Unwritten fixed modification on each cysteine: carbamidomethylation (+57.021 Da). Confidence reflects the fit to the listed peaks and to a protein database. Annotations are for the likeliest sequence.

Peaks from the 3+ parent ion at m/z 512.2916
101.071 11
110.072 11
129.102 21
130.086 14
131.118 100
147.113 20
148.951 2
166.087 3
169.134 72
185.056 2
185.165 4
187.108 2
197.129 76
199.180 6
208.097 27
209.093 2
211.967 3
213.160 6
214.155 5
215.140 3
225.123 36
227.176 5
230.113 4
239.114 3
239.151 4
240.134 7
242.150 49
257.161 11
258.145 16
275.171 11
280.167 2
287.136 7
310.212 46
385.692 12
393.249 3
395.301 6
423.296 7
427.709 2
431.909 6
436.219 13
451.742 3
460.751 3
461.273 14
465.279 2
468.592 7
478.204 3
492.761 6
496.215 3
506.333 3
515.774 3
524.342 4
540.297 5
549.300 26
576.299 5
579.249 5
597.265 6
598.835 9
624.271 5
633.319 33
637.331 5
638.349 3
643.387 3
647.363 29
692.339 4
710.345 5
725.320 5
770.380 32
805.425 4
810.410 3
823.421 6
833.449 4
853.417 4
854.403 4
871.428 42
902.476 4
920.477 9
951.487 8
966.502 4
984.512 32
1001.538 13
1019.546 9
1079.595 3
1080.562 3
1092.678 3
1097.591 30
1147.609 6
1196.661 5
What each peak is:
147.113  y_1 +K
275.171  y_2 +Q
461.273  y_4 +SV
576.299  y_5 +D
633.319  y_6 +G
770.380  y_7 +H
385.692  y_7^2+
871.428  y_8 +T
436.219  y_8^2+
984.512  y_9 +L
492.761  y_9^2+
1097.591  y_10 +L
549.300  y_10^2+
1196.661  y_11 +V
598.835  y_11^2+
647.363  y_12^2+ +P
431.909  y_12^3+
242.150  b_2 +LQ
129.102  y_1-H2O
130.086  y_1-NH3
257.161  y_2-H2O
258.145  y_2-NH3
853.417  y_8-H2O
854.403  y_8-NH3
427.709  y_8-NH3^2+
966.502  y_9-H2O
1079.595  y_10-H2O
1080.562  y_10-NH3
540.297  y_10-H2O^2+
225.123  b_2-NH3
214.155  a_2
169.134  int(PV-CO)
185.165  int(VL-CO)
187.108  int(SV)
197.129  int(PV)
199.180  int(LL-CO)
213.160  int(VL)
215.140  int(LT)
227.176  int(LL)
239.114  int(TH)
310.212  int(PVL)
423.296  int(PVLL)
465.279  int(LLTH)
524.342  int(PVLLT)
101.071  imm. Q
110.072  imm. H
Peptide: LQPVLLTHGDSVQK - 0.99
Molecular formula: C68H115N19O21
Calculated monoisotopic mass: 1533.8515 Da
Neutral mass: 1533.853 Da
Order not fixed by the main ion series: L1-Q2, S11-V12

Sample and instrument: Protein cleavage by trypsin. The instrument was Q Exactive, and the fragmentation method was HCD.